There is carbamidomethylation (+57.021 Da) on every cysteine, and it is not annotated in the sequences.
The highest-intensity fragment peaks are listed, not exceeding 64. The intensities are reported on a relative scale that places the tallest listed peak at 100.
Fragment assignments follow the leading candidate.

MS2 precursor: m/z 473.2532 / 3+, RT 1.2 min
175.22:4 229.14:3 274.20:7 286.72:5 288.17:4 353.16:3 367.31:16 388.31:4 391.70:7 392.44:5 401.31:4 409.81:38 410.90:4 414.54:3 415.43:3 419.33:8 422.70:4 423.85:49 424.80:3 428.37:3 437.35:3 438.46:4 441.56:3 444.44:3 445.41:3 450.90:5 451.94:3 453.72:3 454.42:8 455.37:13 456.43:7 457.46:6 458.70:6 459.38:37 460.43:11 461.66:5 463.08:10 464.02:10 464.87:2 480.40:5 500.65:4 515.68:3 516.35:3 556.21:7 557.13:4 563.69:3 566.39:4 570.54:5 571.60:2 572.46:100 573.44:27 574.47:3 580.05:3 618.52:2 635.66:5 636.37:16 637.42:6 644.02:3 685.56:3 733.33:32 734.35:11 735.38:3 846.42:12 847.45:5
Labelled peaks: y3 +QLK 388.31, y4 +A 459.38, y5 +L 572.46, y6 +L 685.56, y11++ 644.02, b6 733.33, b6++ 367.31, b7 +L 846.42, b7++ 423.85, b5 or b11++ 636.37, y4 isotope 460.43, y5 isotope 573.44, b6 isotope 734.35, b7 isotope 847.45
ID: MFQDNPLLAQLK (prob. 0.99)
Error: -4.1 ppm
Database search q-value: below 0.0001
Observed mass: 1416.738 Da
Order taken from the database: F2-P6, Q10-K12

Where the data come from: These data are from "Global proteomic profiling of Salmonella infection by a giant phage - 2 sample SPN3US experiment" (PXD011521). The proteins underwent trypsin digestion. The spectra were recorded on LTQ Orbitrap Velos. Fragment tolerance: 0.5 m/z.